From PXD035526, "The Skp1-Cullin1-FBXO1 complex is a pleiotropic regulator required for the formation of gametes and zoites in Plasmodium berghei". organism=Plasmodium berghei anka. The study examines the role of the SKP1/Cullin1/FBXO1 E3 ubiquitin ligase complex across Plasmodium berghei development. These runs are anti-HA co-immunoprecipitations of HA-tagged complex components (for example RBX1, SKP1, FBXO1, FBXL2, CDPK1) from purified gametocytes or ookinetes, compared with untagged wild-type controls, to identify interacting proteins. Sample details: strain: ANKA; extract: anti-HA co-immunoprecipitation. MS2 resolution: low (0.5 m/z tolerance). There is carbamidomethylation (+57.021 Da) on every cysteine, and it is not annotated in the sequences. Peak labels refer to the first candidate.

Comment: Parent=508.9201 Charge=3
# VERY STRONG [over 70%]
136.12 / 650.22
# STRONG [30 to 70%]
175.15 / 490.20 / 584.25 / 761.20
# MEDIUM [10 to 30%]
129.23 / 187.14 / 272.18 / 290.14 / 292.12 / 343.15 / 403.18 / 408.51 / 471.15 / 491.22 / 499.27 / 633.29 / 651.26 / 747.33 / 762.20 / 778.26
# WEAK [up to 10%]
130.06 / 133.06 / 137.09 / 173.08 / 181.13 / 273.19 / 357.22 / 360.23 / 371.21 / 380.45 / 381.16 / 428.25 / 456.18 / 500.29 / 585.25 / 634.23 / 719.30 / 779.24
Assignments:
y_1: 175.15
y_2: 290.14
y_3: 403.18
y_4: 490.20
y_5: 650.22
y_6: 778.26
y_7 2+: 471.15
b_3: 357.22
b_4: 456.18
b_6: 584.25
b_7: 747.33
a_4: 428.25
y_11-H2O 2+ or y_5-NH3: 633.29
immonium Y: 136.12
y_4 isotope: 491.22
b_6 isotope: 585.25
y_5 isotope: 651.26
y_6 isotope: 779.24
First choice: LKDVGAYQCSIDR (secure, 99%)
Elemental formula: C64H105N19O22S; Calculated mass: 1523.7402 Da; Share of listed intensity explained: 64%; Precursor neutral mass: 1523.738 Da